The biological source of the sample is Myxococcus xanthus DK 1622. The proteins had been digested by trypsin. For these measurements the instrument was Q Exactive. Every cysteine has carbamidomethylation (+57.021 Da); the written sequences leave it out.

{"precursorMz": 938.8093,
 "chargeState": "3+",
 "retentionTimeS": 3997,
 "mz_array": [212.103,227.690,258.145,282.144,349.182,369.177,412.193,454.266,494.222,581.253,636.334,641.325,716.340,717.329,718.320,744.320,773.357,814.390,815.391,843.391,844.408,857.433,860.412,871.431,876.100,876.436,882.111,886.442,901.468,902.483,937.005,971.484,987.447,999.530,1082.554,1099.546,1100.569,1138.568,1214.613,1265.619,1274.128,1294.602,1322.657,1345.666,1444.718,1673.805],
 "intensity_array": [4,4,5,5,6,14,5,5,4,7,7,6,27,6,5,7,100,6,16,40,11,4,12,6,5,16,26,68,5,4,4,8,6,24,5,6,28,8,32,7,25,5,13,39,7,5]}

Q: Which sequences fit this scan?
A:
1. GLPPSSPDYVKQTVMNTLLGGYFSSR 0.99

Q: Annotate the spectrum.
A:
m/z 349.182: y3 +SSR
m/z 716.340: y6 +GYF
m/z 773.357: y7 +G
m/z 886.442: y8 +L
m/z 999.530: y9 +L
m/z 1100.569: y10 +T
m/z 1214.613: y11 +N
m/z 1345.666: y12 +M
m/z 1444.718: y13 +V
m/z 1673.805: y15 +QT
m/z 901.468: y16(2+) +K
m/z 1138.568: y20(2+)
m/z 1274.128: y23(2+) +PSS
m/z 1322.657: y24(2+) +P
m/z 882.111: y24(3+)
m/z 636.334: b7
m/z 1082.554: y10-H2O
m/z 1265.619: y23-NH3(2+)
m/z 282.144: int PPS
m/z 369.177: int PPSS
m/z 581.253: int PPSSPD